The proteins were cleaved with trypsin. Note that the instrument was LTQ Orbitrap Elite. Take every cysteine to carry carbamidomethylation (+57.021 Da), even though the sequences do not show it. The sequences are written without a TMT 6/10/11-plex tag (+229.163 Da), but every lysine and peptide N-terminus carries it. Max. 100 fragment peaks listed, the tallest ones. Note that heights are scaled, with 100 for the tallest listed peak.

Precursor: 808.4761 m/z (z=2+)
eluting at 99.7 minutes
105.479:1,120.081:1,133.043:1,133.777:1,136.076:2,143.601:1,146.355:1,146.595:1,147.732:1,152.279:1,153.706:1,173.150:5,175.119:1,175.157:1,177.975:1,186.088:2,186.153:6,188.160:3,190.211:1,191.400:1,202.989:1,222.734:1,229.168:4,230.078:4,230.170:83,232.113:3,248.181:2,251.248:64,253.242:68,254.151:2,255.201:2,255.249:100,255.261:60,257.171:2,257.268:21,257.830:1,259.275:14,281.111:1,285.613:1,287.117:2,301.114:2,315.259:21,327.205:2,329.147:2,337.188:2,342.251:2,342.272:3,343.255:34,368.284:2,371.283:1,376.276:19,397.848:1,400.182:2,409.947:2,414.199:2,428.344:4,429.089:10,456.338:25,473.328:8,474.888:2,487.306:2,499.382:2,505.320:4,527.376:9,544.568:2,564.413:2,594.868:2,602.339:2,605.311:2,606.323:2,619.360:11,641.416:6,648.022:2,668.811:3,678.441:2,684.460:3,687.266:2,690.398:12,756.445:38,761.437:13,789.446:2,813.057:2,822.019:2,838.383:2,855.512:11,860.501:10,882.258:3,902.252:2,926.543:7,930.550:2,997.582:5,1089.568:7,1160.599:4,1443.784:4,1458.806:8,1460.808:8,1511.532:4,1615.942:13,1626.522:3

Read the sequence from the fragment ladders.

From precursor m/z 808.4761 and charge 2+, the neutral mass comes to 1614.938 Da.

From the C-terminus, the y series, with water plus one proton (19.018) as its origin:
y1 376.276: +357.258 = K(+229.16)
y2 505.320: +129.044 = E
y3 619.360: +114.040 = N
y4 690.398: +71.038 = A
y5 761.437: +71.039 = A
y6 860.501: +99.064 = V
y8 1089.568: +229.067 = possibly D + N
y9 1160.599: +71.031 = A
Gap from the last y ion to MH+: 455.35 = tentatively L/I + L/I, after taking off the terminal +229.16

For the b series, read from the N-terminus and start from a proton (1.007):
b1 343.255: +342.248 = L/I with the terminal +229.16
b2 456.338: +113.083 = L/I
b3 527.376: +71.038 = A
b4 641.416: +114.040 = N
b5 756.445: +115.029 = D
b6 855.512: +99.067 = V
b7 926.543: +71.031 = A
b8 997.582: +71.039 = A
(MH+ - H2O) less the final b ion: 600.35 = a gap, left open

The spectrum is assigned to LLANDVAANEK, calculated mass 1614.935 Da. The ladders do not distinguish L from I.

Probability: 0.99
Annotation: 376.276 = y1, 505.320 = y2, 619.360 = y3, 690.398 = y4, 761.437 = y5, 860.501 = y6, 1089.568 = y8, 1160.599 = y9, 343.255 = b1, 456.338 = b2, 527.376 = b3, 641.416 = b4, 756.445 = b5, 855.512 = b6, 926.543 = b7, 997.582 = b8, 487.306 = y2-18, 602.339 = y3-17, 315.259 = a1, 428.344 = a2, 499.382 = a3, 1615.942 = p, 301.114 = internal AND, 329.147 = internal NDV, 400.182 = internal ANDV, 414.199 = internal LAND, 230.170 = intact tag